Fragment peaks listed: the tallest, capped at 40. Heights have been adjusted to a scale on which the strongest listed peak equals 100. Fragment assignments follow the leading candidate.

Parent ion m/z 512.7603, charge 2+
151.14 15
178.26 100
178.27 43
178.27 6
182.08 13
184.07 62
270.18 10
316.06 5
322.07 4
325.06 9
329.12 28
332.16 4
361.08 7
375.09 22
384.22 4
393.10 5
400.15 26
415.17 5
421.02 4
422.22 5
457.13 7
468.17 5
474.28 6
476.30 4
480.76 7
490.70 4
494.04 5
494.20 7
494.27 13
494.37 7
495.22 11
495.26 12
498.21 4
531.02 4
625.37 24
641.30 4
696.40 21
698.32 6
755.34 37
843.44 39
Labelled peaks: 182.08 y1, 329.12 y2, 400.15 y3, 641.30 y5, 698.32 y6, 755.34 y7, 270.18 b3, 384.22 b5, 625.37 b7, 696.40 b8, 843.44 b9, 494.27 b6-H2O, 495.26 b6-NH3, 480.76 precursor-CH4SO 2+, 332.16 int(LAM[Oxidation])
What it could be:
1. GVIGGQLAM[Oxidation]Y (prob. 99%)
PTMs: oxidation on M9
Formula: C45H73N11O14S
Theoretical neutral mass: 1023.5059 Da
Explained intensity: 41%
Cleavages seen: 6 of 9
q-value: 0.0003
From protein: Excitatory amino acid transporter 1 (SLC1A3, P43003)
Measured neutral mass: 1023.506 Da

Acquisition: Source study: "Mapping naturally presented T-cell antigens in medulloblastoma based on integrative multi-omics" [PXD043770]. Species sampled: Homo sapiens. Conditions of this sample: material: brain tumor tissue; clinical group: medulloblastoma; extract: HLA class I immunoprecipitation (W6/32). The experiment did not involve protease digestion of the sample. Spectra were acquired by CID fragmentation; the instrument was Orbitrap Fusion Lumos.